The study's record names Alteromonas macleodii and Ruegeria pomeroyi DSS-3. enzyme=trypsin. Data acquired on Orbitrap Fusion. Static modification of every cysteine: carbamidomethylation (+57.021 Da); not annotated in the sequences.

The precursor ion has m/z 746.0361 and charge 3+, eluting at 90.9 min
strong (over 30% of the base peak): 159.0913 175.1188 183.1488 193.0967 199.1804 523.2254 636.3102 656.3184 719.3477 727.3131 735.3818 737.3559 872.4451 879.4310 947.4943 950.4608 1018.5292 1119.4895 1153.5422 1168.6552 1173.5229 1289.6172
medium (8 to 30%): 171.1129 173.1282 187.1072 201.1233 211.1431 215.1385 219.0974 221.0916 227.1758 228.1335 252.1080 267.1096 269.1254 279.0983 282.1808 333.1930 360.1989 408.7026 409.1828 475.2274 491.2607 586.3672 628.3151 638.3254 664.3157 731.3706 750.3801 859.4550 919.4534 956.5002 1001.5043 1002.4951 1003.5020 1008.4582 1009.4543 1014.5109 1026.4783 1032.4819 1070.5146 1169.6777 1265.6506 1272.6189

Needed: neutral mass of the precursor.
Take the m/z, subtract 1.00728, multiply what remains by 3, and you get 2235.086 Da.

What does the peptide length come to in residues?
It has 20 residues.

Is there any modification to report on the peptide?
No, nothing to report.

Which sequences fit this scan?
AAEHNLTPIAVSCHPFASWK - confident, 99%

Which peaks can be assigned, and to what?
735.3818 [y6], 737.3559 [b7], 159.0913 [imm(W)], 1119.4895 [y9], 1018.5292 [b10], 719.3477 [b7-H2O], 636.3102 [b6], 1289.6172 [y11], 523.2254 [b5], 872.4451 [y7], 947.4943 [b9], 282.1808 [int(PIA)], 750.3801 [y13++], 1001.5043 [b10-NH3], 628.3151 [int(PIAVSC)], 1032.4819 [y8], 333.1930 [y2], 638.3254 [y5], 491.2607 [y4], 409.1828 [b4], 408.7026 [b8-H2O++]

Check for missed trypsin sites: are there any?
No, none.

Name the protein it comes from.
Putative glutamate--cysteine ligase 2 (SPO2209, Q5LRC0, Ruegeria pomeroyi), residues 92 to 111.

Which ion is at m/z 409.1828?
The m/z 409.1828 peak is b4, meaning the first 4 residues (AAEH), charge 1+.

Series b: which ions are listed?
b4, b5, b6, b7, b9 and b10.